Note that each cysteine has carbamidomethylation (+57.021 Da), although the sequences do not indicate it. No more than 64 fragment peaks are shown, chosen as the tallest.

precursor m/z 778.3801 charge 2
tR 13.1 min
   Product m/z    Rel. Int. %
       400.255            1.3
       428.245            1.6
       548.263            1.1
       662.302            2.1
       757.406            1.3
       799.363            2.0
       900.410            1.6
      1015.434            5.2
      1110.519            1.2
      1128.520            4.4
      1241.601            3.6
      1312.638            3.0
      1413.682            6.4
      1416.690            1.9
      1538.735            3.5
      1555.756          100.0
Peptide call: AATALLDTHNADNTK
P(correct): 0.99
Theoretical neutral mass: 1554.7638 Da
Share of listed intensity explained: 95%
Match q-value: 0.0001
From protein: Signal recognition particle subunit SRP72 (PDIGIT_LOCUS10462, A0A9W4UJY0)
Species: Periconia digitata
Peptide ends: one end was not made by the enzyme
Matched peaks: 400.255 [a5] | 428.245 [b5] | 548.263 [y5] | 662.302 [y6] | 757.406 [b8] | 799.363 [y7] | 900.410 [y8] | 1015.434 [y9] | 1128.520 [y10] | 1241.601 [y11] | 1312.638 [y12] | 1413.682 [y13] | 1555.756 [precursor]

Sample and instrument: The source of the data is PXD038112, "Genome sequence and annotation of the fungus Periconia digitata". The sample originates from Periconia digitata. Conditions of this sample: strain: Y3 (CNCM I-4278); material: mycelium. Enzyme: trypsin. Mass spectrometer used: timsTOF Pro.